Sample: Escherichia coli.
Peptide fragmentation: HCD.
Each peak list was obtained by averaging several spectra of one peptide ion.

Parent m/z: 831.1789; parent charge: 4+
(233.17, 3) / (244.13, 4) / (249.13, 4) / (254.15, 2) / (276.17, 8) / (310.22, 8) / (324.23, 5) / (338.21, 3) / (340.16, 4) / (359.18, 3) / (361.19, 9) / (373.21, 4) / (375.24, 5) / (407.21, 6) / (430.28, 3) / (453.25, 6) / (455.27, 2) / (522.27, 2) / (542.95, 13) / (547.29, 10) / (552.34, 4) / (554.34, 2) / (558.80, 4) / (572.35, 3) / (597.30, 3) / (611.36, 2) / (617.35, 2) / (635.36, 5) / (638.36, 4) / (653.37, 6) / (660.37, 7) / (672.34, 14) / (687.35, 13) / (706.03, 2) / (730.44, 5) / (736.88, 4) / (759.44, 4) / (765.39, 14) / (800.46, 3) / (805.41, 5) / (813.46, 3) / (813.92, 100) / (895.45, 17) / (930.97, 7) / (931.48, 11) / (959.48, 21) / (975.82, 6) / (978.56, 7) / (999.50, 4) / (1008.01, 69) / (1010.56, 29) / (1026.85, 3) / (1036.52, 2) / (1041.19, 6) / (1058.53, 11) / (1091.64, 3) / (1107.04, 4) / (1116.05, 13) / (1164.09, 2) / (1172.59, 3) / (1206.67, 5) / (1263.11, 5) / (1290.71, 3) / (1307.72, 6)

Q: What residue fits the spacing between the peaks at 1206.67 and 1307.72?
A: A difference of 101.05 is observed; it matches threonine (T), residue mass 101.05.

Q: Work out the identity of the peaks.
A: 813.92 = y16 2+, 1008.01 = y20 2+, 959.48 = y19 2+, 895.45 = y17 2+, 672.34 = y20 3+, 765.39 = y15 2+, 687.35 = y13 2+, 542.95 = y16 3+, 1116.05 = y22 2+, 931.48 = y18 2+ isotope, 1058.53 = y21 2+, 276.17 = b2, 930.97 = y18 2+, 978.56 = b8, 407.21 = b3, 1307.72 = b11, 805.41 = y16-NH3 2+, 730.44 = b6, 1206.67 = b10, 324.23 = int. PII, 249.13 = int. TF, 736.88 = y14 2+, 558.80 = y10 2+, 999.50 = y20-NH3 2+, 1107.04 = y22-H2O 2+, 430.28 = y4, 1172.59 = y23 2+, 572.35 = int. PIITF, 597.30 = y17 3+, 1091.64 = b9, 617.35 = b5, 1164.09 = y23-NH3 2+, 254.15 = int. PGV, 455.27 = int. MPII, 706.03 = y21 3+

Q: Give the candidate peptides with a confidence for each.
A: {"FKMPIITFIDTPGAYPGVGAEERGQSEAIAR": 0.99}

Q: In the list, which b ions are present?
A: b2, b3, b5, b6, b8, b9, b10 and b11.

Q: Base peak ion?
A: m/z 813.92, ion y16 2+, the last 16 residues (PGVGAEERGQSEAIAR), charge 2+.